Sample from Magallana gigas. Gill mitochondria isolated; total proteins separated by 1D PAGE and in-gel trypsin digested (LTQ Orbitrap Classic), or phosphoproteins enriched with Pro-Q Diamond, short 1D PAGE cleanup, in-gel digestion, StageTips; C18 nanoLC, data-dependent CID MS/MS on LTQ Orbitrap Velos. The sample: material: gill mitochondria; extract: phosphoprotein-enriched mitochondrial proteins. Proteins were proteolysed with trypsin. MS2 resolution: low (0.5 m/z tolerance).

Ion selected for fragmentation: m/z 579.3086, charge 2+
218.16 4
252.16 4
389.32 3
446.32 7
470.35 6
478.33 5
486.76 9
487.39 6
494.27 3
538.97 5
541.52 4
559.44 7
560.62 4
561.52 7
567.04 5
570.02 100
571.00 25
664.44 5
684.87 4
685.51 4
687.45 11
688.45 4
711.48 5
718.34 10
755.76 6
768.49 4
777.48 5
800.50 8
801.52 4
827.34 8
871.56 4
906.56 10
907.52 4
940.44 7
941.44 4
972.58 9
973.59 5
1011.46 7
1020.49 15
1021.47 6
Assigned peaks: 218.16: y2 +AK, 478.33: y4 +FI, 664.44: y5 +W, 777.48: y6 +I, 389.32: y6++, 906.56: y7 +E, 1020.49: y8 +N, 252.16: b2 +HN, 494.27: b4 +EI, 827.34: b6 +WF, 940.44: b7 +I, 1011.46: b8 +A, 570.02: precursor-H2O++, 907.52: y7 isotope, 941.44: b7 isotope, 1021.47: y8 isotope
Ranked matches: {"HNEIWFIAK": "99%"}
Modifications: none; Molecular formula: C56H80N14O13; Calculated mass: 1156.6029 Da; Precursor mass error: -0.2 ppm; Explained intensity: 54%; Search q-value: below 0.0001; Order taken from the database: none